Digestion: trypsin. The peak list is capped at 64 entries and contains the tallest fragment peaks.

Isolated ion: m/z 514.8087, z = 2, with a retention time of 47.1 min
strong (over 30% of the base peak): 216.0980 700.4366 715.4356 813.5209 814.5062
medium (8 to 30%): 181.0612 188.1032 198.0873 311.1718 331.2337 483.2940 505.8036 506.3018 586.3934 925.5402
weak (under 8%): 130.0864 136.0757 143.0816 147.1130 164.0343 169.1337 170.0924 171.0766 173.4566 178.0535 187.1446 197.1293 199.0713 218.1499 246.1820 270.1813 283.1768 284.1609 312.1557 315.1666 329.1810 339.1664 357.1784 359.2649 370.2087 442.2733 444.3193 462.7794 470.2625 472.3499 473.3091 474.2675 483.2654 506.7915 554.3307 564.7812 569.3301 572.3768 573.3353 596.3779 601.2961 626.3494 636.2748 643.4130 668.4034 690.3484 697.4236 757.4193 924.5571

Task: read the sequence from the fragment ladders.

The neutral mass is 1027.603 Da for the 2+ precursor at m/z 514.8087.

The y series is read from the C-terminus and starts from water plus a proton (19.018):
y1 147.1130: +128.0952 = K
y2 218.1499: +71.0369 = A
y3 331.2337: +113.0838 = L/I
y4 444.3193: +113.0856 = L/I
y5 572.3768: +128.0575 = Q
y6 643.4130: +71.0362 = A
y7 700.4366: +57.0236 = G
y8 813.5209: +113.0843 = L/I
From the last y ion up to MH+: 215.09 = maybe N + T, or Q + S; order not shown

Starting from a proton (1.007), the b series reads from the N-terminus:
b2 216.0980: +215.0907 = maybe N + T, or Q + S; order not shown
b3 329.1810: +113.0830 = L/I

These steps get as far as [215.0907]LGAQLLAK, leaving the gaps open. L is written for L/I.

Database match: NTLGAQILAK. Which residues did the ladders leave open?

215.0907 Da is NT, whose residues add up to 215.091.
Calculated mass 1027.603 Da; observed 1027.603 Da.

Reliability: 99%
Assigned peaks:
m/z 147.1130: y1
m/z 218.1499: y2
m/z 331.2337: y3
m/z 444.3193: y4
m/z 572.3768: y5
m/z 643.4130: y6
m/z 700.4366: y7
m/z 813.5209: y8
m/z 216.0980: b2
m/z 329.1810: b3
m/z 130.0864: y1-NH3
m/z 198.0873: b2-H2O
m/z 199.0713: b2-NH3
m/z 311.1718: b3-H2O
m/z 312.1557: b3-NH3
m/z 188.1032: a2
m/z 505.8036: parent-H2O^2
m/z 370.2087: int(LGAQ)
m/z 506.3018: parent-H2O^2 13C
Apparently also in the isolation window: SQVELNLVK, 2+, precursor 515.30. Ions: y2 246.1820, b3 315.1666, y3 359.2649, y4 473.3091, y5 586.3934, y6 715.4356, y7 814.5062